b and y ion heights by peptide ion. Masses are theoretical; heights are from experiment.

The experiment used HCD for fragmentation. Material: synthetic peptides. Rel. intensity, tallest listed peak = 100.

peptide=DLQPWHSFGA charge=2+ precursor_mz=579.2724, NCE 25
147.076 9 y2
229.118 32 b2
357.177 23 b3
401.188 4 y7²⁺
465.217 9 y8²⁺
518.236 8 y5
534.749 3 b9²⁺
704.315 3 y6
801.368 100 y7
929.426 6 y8
1011.468 4 b8
1068.490 2 b9

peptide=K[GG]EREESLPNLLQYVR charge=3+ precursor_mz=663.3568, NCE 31
175.119 9 y1
274.187 5 y2
339.700 1 y5²⁺
393.691 2 b5²⁺
437.207 10 b6²⁺
437.251 13 y3
493.749 20 b7²⁺
501.790 86 y8²⁺
542.275 10 b8²⁺
558.332 2 y9²⁺
565.309 52 y4
599.297 16 b9²⁺
655.839 20 b10²⁺
657.331 3 b4
678.393 60 y5
712.381 4 b11²⁺
776.410 2 b12²⁺
786.374 7 b5
791.477 31 y6
808.941 2 y13²⁺
873.406 28 b6
905.520 33 y7
986.490 100 b7
1002.573 75 y8
1197.586 8 b9
1310.670 2 b10

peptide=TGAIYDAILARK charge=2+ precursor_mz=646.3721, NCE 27
147.113 4 y1
159.076 18 b2
230.114 94 b3
303.214 6 y2
343.198 31 b4
374.251 15 y3
475.277 15 y8²⁺
487.335 24 y4
506.261 7 b5
531.819 29 y9²⁺
567.338 22 y10²⁺
573.319 3 b11²⁺
595.848 13 y11²⁺
600.419 19 y5
621.288 10 b6
671.456 40 y6
692.325 7 b7
786.483 53 y7
805.409 5 b8
918.493 1 b9
949.547 100 y8
1062.631 14 y9
1133.668 3 y10
1145.631 3 b11

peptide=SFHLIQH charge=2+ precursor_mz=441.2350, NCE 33
156.077 100 y1
284.135 5 y2
324.185 10 y5²⁺
372.167 13 b3
397.219 5 y3
485.251 6 b4
510.303 7 y4
598.335 3 b5
647.362 5 y5

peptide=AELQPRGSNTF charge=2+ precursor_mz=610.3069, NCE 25
166.086 11 y1
201.087 34 b2
267.134 8 y2
314.171 18 b3
381.177 1 y3
389.696 1 y7²⁺
442.230 15 b4
453.725 4 y8²⁺
477.244 2 b9²⁺
510.267 15 y9²⁺
527.767 12 b10²⁺
681.331 2 y6
695.383 2 b6
778.384 100 y7
839.437 3 b8
906.443 24 y8
953.480 11 b9
1019.527 18 y9
1054.528 9 b10